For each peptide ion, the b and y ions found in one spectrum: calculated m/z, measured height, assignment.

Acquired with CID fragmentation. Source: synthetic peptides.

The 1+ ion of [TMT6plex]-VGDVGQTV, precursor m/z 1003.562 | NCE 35
329.239 8 b1
386.260 6 b2
404.214 3 y4
501.287 100 b3
600.355 31 b4
657.377 24 b5
675.331 2 y7
785.435 67 b6
886.483 38 b7

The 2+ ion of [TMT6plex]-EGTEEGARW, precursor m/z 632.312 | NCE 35
205.097 3 y1
359.213 16 b1
361.198 3 y2
416.234 6 b2
432.235 7 y3
453.209 1 y8++
489.257 72 y4
517.282 22 b3
530.267 100 b8++
618.299 59 y5
646.325 44 b4
747.342 15 y6
775.367 68 b5
832.389 16 b6
848.390 4 y7
903.426 24 b7
905.411 25 y8

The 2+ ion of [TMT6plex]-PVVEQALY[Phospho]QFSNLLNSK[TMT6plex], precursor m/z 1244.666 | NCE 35
376.276 17 y1
426.291 38 b2
463.308 22 y2
525.360 43 b3
576.335 4 y8++
577.351 48 y3
640.364 1 y9++
654.402 74 b4
690.435 43 y4
761.879 2 y10++
782.461 90 b5
803.519 37 y5
818.421 3 y11++
853.498 100 b6
917.562 44 y6
966.582 99 b7
982.490 11 y14++
1004.594 75 y7
1081.558 9 y16++
1151.662 66 y8
1209.612 78 b8
1279.721 52 y9
1337.670 57 b9
1484.739 49 b10
1522.750 58 y10
1571.771 7 b11
1635.834 49 y11
1685.814 17 b12
1706.872 40 y12
1798.898 39 b13
1834.930 4 y13
1911.982 33 b14
1963.973 6 y14

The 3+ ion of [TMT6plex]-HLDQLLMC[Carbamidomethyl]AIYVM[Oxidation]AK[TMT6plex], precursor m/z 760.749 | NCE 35
297.678 2 y3++
347.212 6 y4++
362.203 2 b4++
367.229 2 b1
376.276 39 y1
418.745 5 b5++
428.744 12 y5++
447.313 38 y2
475.287 8 b6++
480.313 1 b2
485.286 4 y6++
540.807 3 b7++
594.348 59 y3
595.340 19 b3
600.820 2 y8++
620.823 13 b8++
656.341 51 b9++
666.340 4 y9++
693.417 48 y4
712.883 100 b10++
723.399 3 b4
794.415 89 b11++
836.483 3 b5
843.949 76 b12++
856.480 57 y5
900.967 2 y13++
917.467 68 b13++
949.567 4 b6
952.985 76 b14++
957.509 1 y14++
969.564 12 y6
1040.601 4 y7
1080.607 5 b7
1200.632 3 y8
1240.638 1 b8
1311.675 2 b9
1424.759 6 b10
1587.823 2 b11

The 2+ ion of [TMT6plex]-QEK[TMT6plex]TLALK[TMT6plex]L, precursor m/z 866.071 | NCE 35
358.229 5 b1
487.271 8 b2
489.360 16 y2
529.834 2 b5++
565.353 7 b6++
602.444 13 y3
621.895 7 b7++
622.939 20 y7++
673.481 16 y4
687.460 9 y8++
786.565 36 y5
800.524 100 b8++
844.529 24 b3
887.613 9 y6
945.577 7 b4
1058.661 12 b5
1129.698 19 b6
1242.782 19 b7
1244.871 11 y7
1373.913 6 y8

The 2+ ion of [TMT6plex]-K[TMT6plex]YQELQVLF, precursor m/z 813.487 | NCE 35
504.300 5 b4++
560.842 8 b5++
587.428 1 b1
624.871 70 b6++
674.405 100 b7++
730.948 62 b8++
878.550 1 b3
1007.593 2 b4
1120.677 4 b5
1248.735 3 b6
1347.804 1 b7